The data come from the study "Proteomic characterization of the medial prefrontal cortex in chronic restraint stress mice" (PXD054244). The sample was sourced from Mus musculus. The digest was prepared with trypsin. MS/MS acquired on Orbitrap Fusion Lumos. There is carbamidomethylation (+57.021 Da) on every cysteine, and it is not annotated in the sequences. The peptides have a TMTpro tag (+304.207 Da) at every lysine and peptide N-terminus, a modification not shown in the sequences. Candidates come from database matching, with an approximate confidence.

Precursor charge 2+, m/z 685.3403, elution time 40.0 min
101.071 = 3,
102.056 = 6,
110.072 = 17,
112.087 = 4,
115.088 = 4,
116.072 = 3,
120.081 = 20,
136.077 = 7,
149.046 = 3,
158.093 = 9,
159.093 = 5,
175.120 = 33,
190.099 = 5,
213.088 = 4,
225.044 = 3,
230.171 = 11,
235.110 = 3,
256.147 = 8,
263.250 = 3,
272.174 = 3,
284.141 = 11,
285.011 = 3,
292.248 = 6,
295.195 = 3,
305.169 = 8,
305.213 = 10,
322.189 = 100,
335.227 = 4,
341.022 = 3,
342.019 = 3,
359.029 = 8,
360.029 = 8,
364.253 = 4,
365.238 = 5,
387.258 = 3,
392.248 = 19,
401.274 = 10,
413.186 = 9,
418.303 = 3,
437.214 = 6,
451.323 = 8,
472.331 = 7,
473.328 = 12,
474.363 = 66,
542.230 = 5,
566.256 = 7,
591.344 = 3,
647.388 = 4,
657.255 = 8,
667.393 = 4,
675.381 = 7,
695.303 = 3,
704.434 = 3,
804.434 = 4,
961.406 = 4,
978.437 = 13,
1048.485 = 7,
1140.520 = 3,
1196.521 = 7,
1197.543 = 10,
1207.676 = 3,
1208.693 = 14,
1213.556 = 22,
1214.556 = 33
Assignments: 102.06 (immonium E), 112.09 (immonium R-NH3), 120.08 (immonium F), 158.09 (y1-NH3), 159.09 (immonium W), 175.12 (y1), 305.21 (tag ion), 322.19 (y2), 364.25 (a1), 392.25 (b1), 413.19 (int(PWE)), 437.21 (y3), 542.23 (int(PWEE)), 566.26 (y4), 647.39 (a3), 657.26 (int(PWEED)), 675.38 (b3), 695.30 (y5), 961.41 (y7-NH3), 978.44 (y7), 1048.49 (b6)
Peptide call: SPWEEDFR - almost certain
Chemical formula: C56[13C]7H89N13[15N]2O19; Calculated mass: 1368.6635 Da; Matched intensity: 44%; Bonds covered: 6 of 7; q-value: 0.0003; Measured neutral mass: 1368.666 Da; Residues the ladder does not order: P2-W3